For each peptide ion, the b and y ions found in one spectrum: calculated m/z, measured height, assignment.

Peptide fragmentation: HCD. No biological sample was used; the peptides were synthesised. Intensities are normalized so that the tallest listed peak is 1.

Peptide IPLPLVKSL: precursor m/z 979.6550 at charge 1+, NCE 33
211.144 | 0.920 = b2
324.228 | 0.300 = b3
347.229 | 0.390 = y3
421.281 | 0.530 = b4
446.297 | 0.150 = y4
534.365 | 0.400 = b5
559.381 | 0.020 = y5
633.433 | 0.460 = b6
656.434 | 1.000 = y6
761.528 | 0.360 = b7
769.518 | 0.100 = y7
848.560 | 0.130 = b8
866.571 | 0.220 = y8

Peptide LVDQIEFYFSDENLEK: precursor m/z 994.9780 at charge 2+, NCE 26
147.113 | 0.100 = y1
213.160 | 0.370 = b2
276.155 | 0.110 = y2
328.187 | 0.200 = b3
389.239 | 0.080 = y3
456.245 | 0.790 = b4
503.282 | 0.100 = y4
569.329 | 0.580 = b5
632.325 | 0.090 = y5
698.372 | 0.340 = b6
747.352 | 0.220 = y6
834.384 | 0.690 = y7
845.440 | 0.240 = b7
981.452 | 1.000 = y8
1008.504 | 0.070 = b8
1144.516 | 0.940 = y9
1291.584 | 0.850 = y10
1420.627 | 0.910 = y11
1533.711 | 0.210 = y12

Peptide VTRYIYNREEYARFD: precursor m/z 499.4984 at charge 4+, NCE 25
201.123 | 0.010 = b2
317.190 | 0.020 = b5(2+)
437.214 | 0.010 = y3
442.226 | 0.010 = b10(3+)
454.874 | 0.020 = y10(3+)
508.251 | 0.040 = y4
520.288 | 0.040 = b4
543.254 | 0.020 = y8(2+)
598.957 | 0.120 = y13(3+)
600.276 | 0.180 = y9(2+)
632.639 | 1.000 = y14(3+)
662.836 | 0.050 = b10(2+)
671.315 | 0.020 = y5
681.807 | 0.340 = y10(2+)
738.349 | 0.010 = y11(2+)

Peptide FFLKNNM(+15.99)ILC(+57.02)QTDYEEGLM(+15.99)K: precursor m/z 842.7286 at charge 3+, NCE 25
147.113 | 0.100 = y1
294.148 | 0.220 = y2
295.144 | 0.540 = b2
297.152 | 0.020 = y5(2+)
407.232 | 0.060 = y3
408.228 | 0.210 = b3
443.205 | 0.020 = y7(2+)
456.226 | 0.850 = b7(2+)
464.254 | 0.400 = y4
512.768 | 0.660 = b8(2+)
536.323 | 0.030 = b4
551.242 | 0.060 = y9(2+)
569.310 | 0.330 = b9(2+)
593.296 | 0.340 = y5
615.271 | 0.100 = y10(2+)
649.325 | 0.220 = b10(2+)
650.366 | 0.040 = b5
695.287 | 0.530 = y11(2+)
713.354 | 0.180 = b11(2+)
722.339 | 0.420 = y6
751.829 | 0.200 = y12(2+)
763.878 | 0.250 = b12(2+)
808.371 | 0.050 = y13(2+)
821.392 | 0.380 = b13(2+)
881.888 | 0.020 = y14(2+)
885.402 | 0.550 = y7
902.923 | 0.050 = b14(2+)
911.444 | 0.500 = b7
967.445 | 0.050 = b15(2+)
995.931 | 0.020 = y16(2+)
1000.429 | 0.860 = y8
1024.528 | 0.740 = b8
1031.966 | 0.020 = b16(2+)
1059.979 | 0.190 = y17(2+)
1060.477 | 0.170 = b17(2+)
1101.477 | 1.000 = y9
1116.521 | 0.280 = y18(2+)
1117.019 | 0.400 = b18(2+)
1137.613 | 0.630 = b9
1190.055 | 0.030 = y19(2+)
1190.536 | 0.060 = b19(2+)
1229.535 | 0.490 = y10
1297.643 | 0.170 = b10
1389.566 | 0.800 = y11
1425.702 | 0.050 = b11
1502.650 | 0.240 = y12
1615.734 | 0.020 = y13
1641.776 | 0.020 = b13

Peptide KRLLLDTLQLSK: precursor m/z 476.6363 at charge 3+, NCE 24
147.113 | 0.030 = y1
234.145 | 0.040 = y2
256.189 | 0.020 = b4(2+)
294.689 | 0.020 = y5(2+)
312.731 | 0.090 = b5(2+)
345.213 | 0.030 = y6(2+)
347.229 | 0.050 = y3
370.245 | 0.150 = b6(2+)
402.727 | 0.010 = y7(2+)
420.769 | 0.050 = b7(2+)
475.287 | 0.110 = y4
477.311 | 1.000 = b8(2+)
511.371 | 0.030 = b4
541.340 | 0.040 = b9(2+)
588.372 | 0.070 = y5
597.882 | 0.030 = b10(2+)
624.456 | 0.020 = b5
641.398 | 0.020 = b11(2+)
650.403 | 0.020 = y11(2+)
689.419 | 0.080 = y6
739.482 | 0.020 = b6
804.446 | 0.070 = y7

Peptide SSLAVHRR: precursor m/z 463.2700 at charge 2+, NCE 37
175.071 | 0.200 = b2
175.119 | 1.000 = y1
284.177 | 0.050 = y4(2+)
288.155 | 0.270 = b3
319.696 | 0.100 = y5(2+)
359.193 | 0.140 = b4
376.238 | 0.160 = y6(2+)
419.754 | 0.130 = y7(2+)
468.279 | 0.150 = y3
567.347 | 0.090 = y4
638.385 | 0.170 = y5
751.421 | 0.120 = b7

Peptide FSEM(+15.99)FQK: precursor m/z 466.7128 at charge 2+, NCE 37
147.113 | 0.547 = y1
235.108 | 0.396 = b2
275.171 | 0.660 = y2
422.240 | 1.000 = y3
511.186 | 0.226 = b4
569.275 | 0.566 = y4
698.318 | 0.396 = y5
785.350 | 0.943 = y6

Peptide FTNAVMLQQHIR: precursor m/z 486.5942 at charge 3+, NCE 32
175.119 | 0.240 = y1
249.123 | 0.200 = b2
288.203 | 0.180 = y2
363.166 | 0.060 = b3
397.735 | 0.200 = y6(2+)
425.262 | 0.250 = y3
434.203 | 0.050 = b4
463.255 | 0.350 = y7(2+)
512.790 | 0.220 = y8(2+)
533.272 | 0.030 = b5
548.308 | 0.120 = y9(2+)
553.320 | 0.410 = y4
605.330 | 0.130 = y10(2+)
655.854 | 0.080 = y11(2+)
681.379 | 0.660 = y5
794.463 | 0.680 = y6
925.504 | 1.000 = y7
1024.572 | 0.280 = y8
1095.609 | 0.070 = y9

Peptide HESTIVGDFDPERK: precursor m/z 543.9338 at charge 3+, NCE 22
265.158 | 1.000 = y4(2+)
396.206 | 0.500 = y6(2+)
529.309 | 0.750 = y4
568.273 | 0.750 = b5
644.336 | 0.250 = y5
667.341 | 0.250 = b6
682.346 | 0.500 = y12(2+)
746.868 | 0.250 = y13(2+)
839.389 | 0.250 = b8

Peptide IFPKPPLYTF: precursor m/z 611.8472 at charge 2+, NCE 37
166.086 | 0.270 = y1
261.160 | 0.100 = b2
267.134 | 0.240 = y2
430.197 | 0.020 = y3
481.771 | 0.010 = y8(2+)
555.305 | 0.010 = y9(2+)
583.360 | 0.010 = b5
640.334 | 0.060 = y5
680.413 | 0.020 = b6
737.387 | 1.000 = y6
865.482 | 0.040 = y7
956.560 | 0.030 = b8
962.535 | 0.120 = y8